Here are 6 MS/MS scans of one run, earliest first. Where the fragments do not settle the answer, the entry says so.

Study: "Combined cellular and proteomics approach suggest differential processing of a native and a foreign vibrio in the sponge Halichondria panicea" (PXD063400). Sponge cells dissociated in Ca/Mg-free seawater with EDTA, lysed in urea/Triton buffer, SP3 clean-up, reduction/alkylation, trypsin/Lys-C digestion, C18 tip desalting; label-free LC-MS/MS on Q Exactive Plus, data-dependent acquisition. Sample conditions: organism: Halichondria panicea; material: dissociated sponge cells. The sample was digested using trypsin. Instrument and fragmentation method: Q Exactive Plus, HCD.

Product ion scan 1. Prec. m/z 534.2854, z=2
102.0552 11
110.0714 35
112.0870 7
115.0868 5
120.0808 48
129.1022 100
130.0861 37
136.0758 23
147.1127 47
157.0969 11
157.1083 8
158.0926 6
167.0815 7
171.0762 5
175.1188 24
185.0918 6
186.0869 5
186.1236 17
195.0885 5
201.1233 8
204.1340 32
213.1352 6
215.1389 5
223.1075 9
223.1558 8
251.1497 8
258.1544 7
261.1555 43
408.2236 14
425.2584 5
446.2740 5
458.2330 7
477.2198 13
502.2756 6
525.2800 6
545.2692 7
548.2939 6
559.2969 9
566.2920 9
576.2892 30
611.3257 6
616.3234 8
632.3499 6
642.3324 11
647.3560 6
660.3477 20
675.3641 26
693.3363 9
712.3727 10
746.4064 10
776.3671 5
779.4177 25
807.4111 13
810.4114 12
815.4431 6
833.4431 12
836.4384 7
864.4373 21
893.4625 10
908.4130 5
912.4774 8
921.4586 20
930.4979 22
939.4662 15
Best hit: RTPFGTFGGK
Confidence: 99%
Formula: C49H74N14O13
Matched peaks: imm R-NH3 (112.0870); imm F (120.0808); y1-H2O (129.1022); y1-NH3 (130.0861); y1 (147.1127); y2-H2O (186.1236); y2 (204.1340); b2 (258.1544); y3 (261.1555); y4 (408.2236); b4 (502.2756); precursor-H2O^2+ (525.2800); b5 (559.2969); y6 (566.2920); a6 (632.3499); b6-H2O (642.3324); b6 (660.3477); a7 (779.4177); b7 (807.4111); y8 (810.4114); a8 (836.4384); b8 (864.4373); a9 (893.4625); b9 (921.4586)

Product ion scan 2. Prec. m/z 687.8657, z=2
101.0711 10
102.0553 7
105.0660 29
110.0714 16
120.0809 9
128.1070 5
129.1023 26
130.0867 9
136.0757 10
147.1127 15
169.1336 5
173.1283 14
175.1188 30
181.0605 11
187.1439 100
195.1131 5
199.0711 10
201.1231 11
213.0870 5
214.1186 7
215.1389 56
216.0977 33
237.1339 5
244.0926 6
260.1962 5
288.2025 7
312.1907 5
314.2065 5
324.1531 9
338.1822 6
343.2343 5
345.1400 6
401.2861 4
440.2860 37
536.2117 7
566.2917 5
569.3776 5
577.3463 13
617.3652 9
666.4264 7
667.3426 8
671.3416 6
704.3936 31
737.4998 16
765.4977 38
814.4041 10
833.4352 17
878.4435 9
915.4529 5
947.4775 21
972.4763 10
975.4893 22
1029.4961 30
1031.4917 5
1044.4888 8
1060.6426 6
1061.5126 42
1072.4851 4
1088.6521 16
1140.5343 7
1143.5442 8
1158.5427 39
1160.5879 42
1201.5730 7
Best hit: TIVNNESSEILR
Confidence: 99%
Formula: C57H99N17O22
Matched peaks: imm E (102.0553); y1 (175.1188); a2 (187.1439); b2 (215.1389); y2 (288.2025); b3 (314.2065); y3 (401.2861); y5 (617.3652); b6 (671.3416); y6 (704.3936); y7 (833.4352); y8 (947.4775); y9-NH3 (1044.4888); y9 (1061.5126); y10 (1160.5879)

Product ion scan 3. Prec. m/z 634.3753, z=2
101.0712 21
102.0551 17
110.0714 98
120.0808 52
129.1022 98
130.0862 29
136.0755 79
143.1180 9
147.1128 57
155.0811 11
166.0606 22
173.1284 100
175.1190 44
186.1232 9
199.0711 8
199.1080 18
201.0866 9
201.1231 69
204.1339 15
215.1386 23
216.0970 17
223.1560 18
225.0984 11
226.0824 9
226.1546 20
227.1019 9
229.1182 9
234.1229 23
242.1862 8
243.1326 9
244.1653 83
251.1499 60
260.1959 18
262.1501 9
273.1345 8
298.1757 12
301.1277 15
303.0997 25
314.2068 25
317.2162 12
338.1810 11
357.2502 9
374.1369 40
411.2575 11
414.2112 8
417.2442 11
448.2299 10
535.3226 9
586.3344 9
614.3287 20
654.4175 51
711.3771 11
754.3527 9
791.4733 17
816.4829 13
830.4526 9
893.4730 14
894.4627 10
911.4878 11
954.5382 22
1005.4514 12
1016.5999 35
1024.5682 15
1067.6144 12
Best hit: SIIYHPSILPK
Confidence: 99%
Formula: C61H98N14O15
Matched peaks: imm H (110.0714); y1-H2O (129.1022); y1-NH3 (130.0862); imm Y (136.0755); y1 (147.1128); a2 (173.1284); b2 (201.1231); y2-H2O (226.1546); y2 (244.1653); internal YH-CO (273.1345); internal PSI (298.1757); internal YH (301.1277); b3 (314.2068); y3 (357.2502); internal PSIL (411.2575); internal IYH (414.2112); a5 (586.3344); b5 (614.3287); y6 (654.4175); b6 (711.3771); y7 (791.4733); b8 (911.4878); y8 (954.5382); b9 (1024.5682); y9 (1067.6144)

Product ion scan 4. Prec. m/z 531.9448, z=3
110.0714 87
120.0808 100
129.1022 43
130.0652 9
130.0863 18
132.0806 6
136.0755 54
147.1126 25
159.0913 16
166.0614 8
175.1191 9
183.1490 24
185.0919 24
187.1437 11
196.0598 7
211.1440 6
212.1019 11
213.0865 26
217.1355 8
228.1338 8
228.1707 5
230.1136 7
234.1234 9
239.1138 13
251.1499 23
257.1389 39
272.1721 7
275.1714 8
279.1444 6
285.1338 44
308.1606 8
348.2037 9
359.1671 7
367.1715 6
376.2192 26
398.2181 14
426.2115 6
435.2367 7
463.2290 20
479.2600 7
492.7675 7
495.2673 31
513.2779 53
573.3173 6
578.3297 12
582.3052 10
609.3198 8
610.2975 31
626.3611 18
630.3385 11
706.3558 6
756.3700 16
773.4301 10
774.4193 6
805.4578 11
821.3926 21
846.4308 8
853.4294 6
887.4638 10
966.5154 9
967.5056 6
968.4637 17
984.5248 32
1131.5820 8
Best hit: DPIHFPNFIHTQK
Confidence: 99%
Formula: C75H108N20O19
Matched peaks: imm H (110.0714); imm F (120.0808); y1-H2O (129.1022); y1-NH3 (130.0863); y1 (147.1126); internal PI-CO (183.1490); a2 (185.0919); internal PI (211.1440); internal PN (212.1019); b2 (213.0865); internal TQ (230.1136); internal HT (239.1138); internal IH (251.1499); y4^2+ (257.1389); y2 (275.1714); internal HF (285.1338); b3-H2O (308.1606); internal PIH (348.2037); internal HTQ (367.1715); y3 (376.2192); internal IHF (398.2181); y7-H2O^2+ (435.2367); b4 (463.2290); y8^2+ (492.7675); y4-H2O (495.2673); y4 (513.2779); a5 (582.3052); b5 (610.2975); y5 (626.3611); y6 (773.4301); b7 (821.3926); y7 (887.4638); y8-H2O (966.5154); y8-NH3 (967.5056); b8 (968.4637); y8 (984.5248)

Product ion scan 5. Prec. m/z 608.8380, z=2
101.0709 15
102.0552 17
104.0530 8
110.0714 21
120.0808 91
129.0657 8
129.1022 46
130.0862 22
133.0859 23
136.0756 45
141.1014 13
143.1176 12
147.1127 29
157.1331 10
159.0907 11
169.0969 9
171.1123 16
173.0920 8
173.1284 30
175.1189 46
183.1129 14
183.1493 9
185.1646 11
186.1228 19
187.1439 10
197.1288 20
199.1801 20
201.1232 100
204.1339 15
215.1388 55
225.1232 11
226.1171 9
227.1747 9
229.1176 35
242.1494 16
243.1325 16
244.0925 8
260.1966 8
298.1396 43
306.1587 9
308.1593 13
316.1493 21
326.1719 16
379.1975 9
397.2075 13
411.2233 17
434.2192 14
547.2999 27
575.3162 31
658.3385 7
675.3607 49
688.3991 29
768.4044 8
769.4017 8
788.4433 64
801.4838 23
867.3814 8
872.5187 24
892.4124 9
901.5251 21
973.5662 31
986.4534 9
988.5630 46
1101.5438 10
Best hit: DLSLLQIQMR
Confidence: 99%
Formula: C52H93N15O16S
Matched peaks: imm Q (101.0709); imm M (104.0530); y1 (175.1189); a2 (201.1232); b2 (229.1176); b3-H2O (298.1396); y2 (306.1587); b3 (316.1493); b4-H2O (411.2233); y3 (434.2192); y4 (547.2999); y5-NH3 (658.3385); y5 (675.3607); y6 (788.4433); y7 (901.5251); y8 (988.5630)

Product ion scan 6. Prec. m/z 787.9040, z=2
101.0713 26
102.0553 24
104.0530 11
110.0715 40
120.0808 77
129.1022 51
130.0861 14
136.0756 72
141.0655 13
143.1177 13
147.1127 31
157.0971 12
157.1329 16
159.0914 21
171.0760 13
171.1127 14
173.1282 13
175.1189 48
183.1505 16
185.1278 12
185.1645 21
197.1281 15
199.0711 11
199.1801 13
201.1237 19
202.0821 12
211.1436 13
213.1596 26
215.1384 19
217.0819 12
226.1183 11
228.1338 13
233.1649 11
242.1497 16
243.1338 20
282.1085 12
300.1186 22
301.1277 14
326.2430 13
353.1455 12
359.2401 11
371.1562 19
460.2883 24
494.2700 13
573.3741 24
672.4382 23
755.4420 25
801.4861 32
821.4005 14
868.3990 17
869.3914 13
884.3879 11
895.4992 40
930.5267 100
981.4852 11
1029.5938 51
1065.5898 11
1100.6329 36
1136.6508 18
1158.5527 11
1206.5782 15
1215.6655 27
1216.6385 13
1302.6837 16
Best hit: unknown